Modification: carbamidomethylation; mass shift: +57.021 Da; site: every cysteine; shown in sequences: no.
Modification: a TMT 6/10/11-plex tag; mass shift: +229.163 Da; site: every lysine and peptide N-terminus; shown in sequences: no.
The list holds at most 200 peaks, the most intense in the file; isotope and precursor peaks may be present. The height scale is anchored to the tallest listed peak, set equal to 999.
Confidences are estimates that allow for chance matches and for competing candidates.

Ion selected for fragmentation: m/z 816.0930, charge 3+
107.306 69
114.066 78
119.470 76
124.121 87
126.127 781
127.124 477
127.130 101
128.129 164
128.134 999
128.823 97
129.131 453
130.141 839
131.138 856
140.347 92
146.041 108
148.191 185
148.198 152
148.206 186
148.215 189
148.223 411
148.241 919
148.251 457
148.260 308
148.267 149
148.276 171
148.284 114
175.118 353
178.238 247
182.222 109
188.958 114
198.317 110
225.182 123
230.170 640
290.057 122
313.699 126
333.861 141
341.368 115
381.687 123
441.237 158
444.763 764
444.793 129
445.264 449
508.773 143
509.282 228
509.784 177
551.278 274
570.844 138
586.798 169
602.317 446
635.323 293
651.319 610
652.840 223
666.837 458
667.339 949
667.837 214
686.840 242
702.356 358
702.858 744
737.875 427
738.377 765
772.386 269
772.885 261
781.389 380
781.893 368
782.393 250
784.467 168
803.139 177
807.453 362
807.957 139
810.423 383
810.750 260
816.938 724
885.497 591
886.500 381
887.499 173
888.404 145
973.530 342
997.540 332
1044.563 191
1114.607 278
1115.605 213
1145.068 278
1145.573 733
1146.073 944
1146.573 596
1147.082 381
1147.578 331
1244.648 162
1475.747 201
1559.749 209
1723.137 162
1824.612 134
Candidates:
- GKEDEGEEAASPMLQIQR | 0.99
Monoisotopic mass: 2445.2575 Da
Backbone bonds with an ion: 8 of 17
Protein: AAA+ ATPase domain-containing protein (DYNC1H1, A0ABI7XU61)
Location: 2400-2417
Species: Felis catus
Observed mass: 2445.257 Da
Order taken from the database: G1-D4, G6-E7, P12-Q17
Labelled peaks: tag reporter 126.127, tag reporter 127.124, tag reporter 127.130, tag reporter 128.129, tag reporter 128.134, tag reporter 129.131, tag reporter 130.141, tag reporter 131.138, y(1) 175.118, whole tag 230.170, b(4)++ 444.763, b(4)++ 13C 445.264, b(5)++ 509.282, b(5)++ 13C 509.784, b(7)++ 602.317, b(8)++ 666.837, b(9)++ 702.356, b(10)++ 737.875, b(11)-H2O++ 772.386, b(11)-H2O++ 13C 772.885, b(11)++ 781.389, b(11)++ 13C 781.893, b(11)++ 13C2 782.393, prec-NH3+++ 810.423, prec-NH3+++ 13C 810.750, y(7) 885.497, y(7) 13C 886.500, y(7) 13C2 887.499, y(10) 1114.607, y(10) 13C 1115.605

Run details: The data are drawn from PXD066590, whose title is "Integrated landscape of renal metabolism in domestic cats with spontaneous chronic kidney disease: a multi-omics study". Species sampled: Felis catus. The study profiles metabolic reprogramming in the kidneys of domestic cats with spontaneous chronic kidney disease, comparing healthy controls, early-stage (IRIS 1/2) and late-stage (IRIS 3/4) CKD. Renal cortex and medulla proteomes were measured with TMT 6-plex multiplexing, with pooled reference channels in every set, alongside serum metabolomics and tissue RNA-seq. Protein cleavage by trypsin. The mass spectrometer used for acquisition was Orbitrap Fusion Lumos.